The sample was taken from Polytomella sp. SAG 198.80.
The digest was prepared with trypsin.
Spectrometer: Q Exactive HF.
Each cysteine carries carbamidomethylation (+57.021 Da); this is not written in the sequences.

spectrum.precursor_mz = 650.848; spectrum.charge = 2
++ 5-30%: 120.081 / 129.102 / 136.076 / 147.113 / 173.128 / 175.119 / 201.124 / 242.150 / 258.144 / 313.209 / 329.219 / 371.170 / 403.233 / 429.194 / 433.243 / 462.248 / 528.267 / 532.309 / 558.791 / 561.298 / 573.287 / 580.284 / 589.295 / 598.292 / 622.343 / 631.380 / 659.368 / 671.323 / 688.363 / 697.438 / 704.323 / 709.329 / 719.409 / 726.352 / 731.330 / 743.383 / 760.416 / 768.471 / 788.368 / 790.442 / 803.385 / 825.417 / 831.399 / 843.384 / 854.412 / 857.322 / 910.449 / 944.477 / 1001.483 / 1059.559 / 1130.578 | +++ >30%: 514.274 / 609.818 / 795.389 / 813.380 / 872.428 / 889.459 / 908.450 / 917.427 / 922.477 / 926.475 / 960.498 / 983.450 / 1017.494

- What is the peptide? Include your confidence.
  AGIVAEEVVQSAK - 90%

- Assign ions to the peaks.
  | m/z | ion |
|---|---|
| 129.102 | y(1)-H2O |
| 147.113 | y(1) |
| 201.124 | y(2)-NH3 |
| 242.150 | b(3) |
| 433.243 | y(4) |
| 532.309 | y(5) |
| 631.380 | y(6) |
| 743.383 | y(7)-NH3 |
| 760.416 | y(7) |
| 872.428 | y(8)-NH3 |
| 889.459 | y(8) |
| 960.498 | y(9) |
| 1059.559 | y(10) |
Apparently also in the isolation window: APLVNDVADVER, 2+, precursor 649.34. Ions: y(1) 175.119, y(3) 403.233, y(5) 589.295, y(6) 688.363, y(7) 803.385, y(8) 917.427